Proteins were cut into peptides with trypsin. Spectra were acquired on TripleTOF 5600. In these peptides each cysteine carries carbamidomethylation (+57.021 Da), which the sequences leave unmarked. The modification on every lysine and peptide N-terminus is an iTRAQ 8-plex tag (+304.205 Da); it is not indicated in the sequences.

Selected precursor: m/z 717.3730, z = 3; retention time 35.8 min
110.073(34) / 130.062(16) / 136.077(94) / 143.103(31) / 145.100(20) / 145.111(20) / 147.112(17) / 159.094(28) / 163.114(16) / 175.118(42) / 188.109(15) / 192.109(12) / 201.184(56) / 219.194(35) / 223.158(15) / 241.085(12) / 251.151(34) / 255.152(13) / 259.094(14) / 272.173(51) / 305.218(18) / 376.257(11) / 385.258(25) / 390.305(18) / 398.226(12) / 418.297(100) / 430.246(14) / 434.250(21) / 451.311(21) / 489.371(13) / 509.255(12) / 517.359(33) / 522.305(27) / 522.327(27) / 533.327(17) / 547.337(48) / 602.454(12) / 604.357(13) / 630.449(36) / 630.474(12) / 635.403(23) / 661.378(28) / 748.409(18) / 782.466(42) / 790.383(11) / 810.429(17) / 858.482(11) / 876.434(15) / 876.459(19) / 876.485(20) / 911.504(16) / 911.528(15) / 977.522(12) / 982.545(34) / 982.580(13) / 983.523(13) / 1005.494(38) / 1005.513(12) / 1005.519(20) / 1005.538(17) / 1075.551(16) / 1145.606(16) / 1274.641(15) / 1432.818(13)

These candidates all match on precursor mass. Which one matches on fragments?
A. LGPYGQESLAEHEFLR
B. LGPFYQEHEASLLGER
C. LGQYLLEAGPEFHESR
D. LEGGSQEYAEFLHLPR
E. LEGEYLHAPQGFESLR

It's D: LEGGSQEYAEFLHLPR. The number of matched b and y ions is 2 for A, 2 for B, 2 for C, 17 for D and 4 for E.

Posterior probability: 0.99
Ions assigned:
175.12	y1
272.17	y2
385.26	y3
522.31	y4
635.40	y5
782.47	y6
911.50	y7
982.55	y8
1145.61	y9
1274.64	y10
418.30	b1
547.34	b2
604.36	b3
661.38	b4
748.41	b5
876.49	b6
1005.51	b7
390.31	a1
977.52	a7
251.15	LH internal
110.07	H immonium
136.08	Y immonium